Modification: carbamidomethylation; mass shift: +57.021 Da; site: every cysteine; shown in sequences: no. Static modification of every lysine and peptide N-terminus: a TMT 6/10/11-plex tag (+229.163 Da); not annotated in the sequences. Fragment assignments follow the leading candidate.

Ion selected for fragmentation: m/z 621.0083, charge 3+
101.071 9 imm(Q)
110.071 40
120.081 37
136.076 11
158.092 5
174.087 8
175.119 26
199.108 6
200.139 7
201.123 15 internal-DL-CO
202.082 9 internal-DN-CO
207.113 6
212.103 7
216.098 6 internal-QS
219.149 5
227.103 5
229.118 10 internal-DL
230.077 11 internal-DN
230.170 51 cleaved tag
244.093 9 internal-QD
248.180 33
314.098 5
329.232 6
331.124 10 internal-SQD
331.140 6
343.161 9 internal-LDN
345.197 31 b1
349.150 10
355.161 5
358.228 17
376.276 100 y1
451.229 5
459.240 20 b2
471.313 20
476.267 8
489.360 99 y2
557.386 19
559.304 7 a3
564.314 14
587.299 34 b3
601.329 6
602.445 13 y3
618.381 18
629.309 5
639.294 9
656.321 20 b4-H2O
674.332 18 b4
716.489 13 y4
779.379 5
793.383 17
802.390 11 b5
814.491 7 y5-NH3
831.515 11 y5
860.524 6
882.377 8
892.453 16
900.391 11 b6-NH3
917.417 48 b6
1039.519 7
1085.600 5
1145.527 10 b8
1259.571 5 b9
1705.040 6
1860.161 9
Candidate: N[+0.9840]NQSQDLDNLIK
Match probability: 98%
Lower-ranked matches: nothing close
Modifications: deamidation on N1; Explained intensity: 58%; Protein match: Sciellin (SCEL, O95171); Taxon: Homo sapiens; Measured neutral mass: 1860.003 Da; Order not fixed by the main ion series: none

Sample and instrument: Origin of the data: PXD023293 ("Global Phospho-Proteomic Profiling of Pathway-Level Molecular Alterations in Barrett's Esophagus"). This one is from Homo sapiens. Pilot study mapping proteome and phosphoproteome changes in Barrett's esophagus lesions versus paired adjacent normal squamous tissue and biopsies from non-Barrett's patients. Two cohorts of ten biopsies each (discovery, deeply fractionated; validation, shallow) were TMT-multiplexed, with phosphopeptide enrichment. The sample: material: esophageal biopsy; multiplexed: Barrett's esophagus, paired adjacent normal and non-Barrett's control biopsies. The peptides result from digestion with trypsin. MS/MS acquired on Q Exactive HF-X. Charge deconvolution was applied to those fragments whose charge was readable.